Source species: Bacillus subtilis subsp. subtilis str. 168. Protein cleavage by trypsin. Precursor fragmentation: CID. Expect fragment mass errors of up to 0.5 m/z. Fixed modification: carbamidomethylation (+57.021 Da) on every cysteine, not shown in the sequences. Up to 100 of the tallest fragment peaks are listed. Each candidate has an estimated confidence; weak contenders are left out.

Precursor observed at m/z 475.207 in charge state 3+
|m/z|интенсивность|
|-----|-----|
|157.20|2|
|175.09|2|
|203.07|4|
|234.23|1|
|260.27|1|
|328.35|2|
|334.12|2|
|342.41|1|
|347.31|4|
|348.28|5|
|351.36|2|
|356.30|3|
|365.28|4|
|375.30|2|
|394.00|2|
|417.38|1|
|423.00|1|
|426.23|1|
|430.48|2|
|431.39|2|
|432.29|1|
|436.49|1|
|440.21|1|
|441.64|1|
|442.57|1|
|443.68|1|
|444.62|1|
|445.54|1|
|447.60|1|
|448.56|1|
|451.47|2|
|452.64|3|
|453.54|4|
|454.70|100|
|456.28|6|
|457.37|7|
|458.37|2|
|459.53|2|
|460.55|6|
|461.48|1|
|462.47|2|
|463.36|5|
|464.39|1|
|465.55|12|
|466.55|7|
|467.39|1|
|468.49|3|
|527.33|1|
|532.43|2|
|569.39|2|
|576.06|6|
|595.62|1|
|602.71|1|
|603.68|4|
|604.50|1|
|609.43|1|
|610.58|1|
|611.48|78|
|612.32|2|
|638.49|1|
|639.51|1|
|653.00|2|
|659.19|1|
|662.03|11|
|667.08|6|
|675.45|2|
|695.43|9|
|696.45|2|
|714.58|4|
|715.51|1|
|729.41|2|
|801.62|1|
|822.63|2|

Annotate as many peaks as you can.
695.43: y6
348.28: y6++
532.43: y9++ +HAC
611.48: y11++ +AS
662.03: y12++ +T
203.07: b2 +TT
365.28: b7++
454.70: y8-H2O++
696.45: y6 isotope

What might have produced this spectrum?
TTASHACPFCSGK
ID confidence: very strong

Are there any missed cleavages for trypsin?
No, none.